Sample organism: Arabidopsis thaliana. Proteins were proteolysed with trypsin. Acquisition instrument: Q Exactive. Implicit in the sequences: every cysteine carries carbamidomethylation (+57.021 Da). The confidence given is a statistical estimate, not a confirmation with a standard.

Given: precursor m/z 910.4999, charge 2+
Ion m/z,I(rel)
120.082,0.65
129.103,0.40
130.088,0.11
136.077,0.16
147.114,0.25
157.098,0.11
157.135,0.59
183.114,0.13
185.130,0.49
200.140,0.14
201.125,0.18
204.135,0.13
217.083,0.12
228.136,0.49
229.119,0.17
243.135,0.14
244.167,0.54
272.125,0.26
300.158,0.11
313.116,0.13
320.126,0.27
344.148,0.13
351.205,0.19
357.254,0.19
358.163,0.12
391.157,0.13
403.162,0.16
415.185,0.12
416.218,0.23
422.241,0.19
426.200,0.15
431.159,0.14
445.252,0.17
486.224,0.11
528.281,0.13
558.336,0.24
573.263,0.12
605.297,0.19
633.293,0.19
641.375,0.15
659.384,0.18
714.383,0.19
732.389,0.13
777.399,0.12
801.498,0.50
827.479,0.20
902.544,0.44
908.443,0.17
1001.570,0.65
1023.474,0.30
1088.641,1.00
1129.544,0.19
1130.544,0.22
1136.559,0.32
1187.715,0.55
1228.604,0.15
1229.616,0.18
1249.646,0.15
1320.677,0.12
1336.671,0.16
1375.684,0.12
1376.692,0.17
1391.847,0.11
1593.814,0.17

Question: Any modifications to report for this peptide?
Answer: No modifications to list.

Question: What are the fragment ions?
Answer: 120.08 = imm(F), 129.10 = y1-H2O, 130.09 = y1-NH3, 147.11 = y1, 157.14 = a2, 185.13 = b2, 244.17 = y2, 320.13 = int(DGF), 357.25 = y3, 358.16 = int(LED), 415.19 = int(LEDG), 445.25 = int(VTPF), 486.22 = b5, 558.34 = int(PFSLL), 605.30 = a6, 633.29 = b6, 659.38 = y12-NH3 2+, 801.50 = y7, 902.54 = y8, 1088.64 = y10, 1187.72 = y11

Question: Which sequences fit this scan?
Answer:
1. ALEDGFVSVTPFSLLPK (98%)

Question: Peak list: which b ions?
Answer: b2, b5 and b6.

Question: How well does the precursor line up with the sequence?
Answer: Error +4.7 ppm vs. calculated m/z 910.4957.

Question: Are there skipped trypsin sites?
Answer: None present.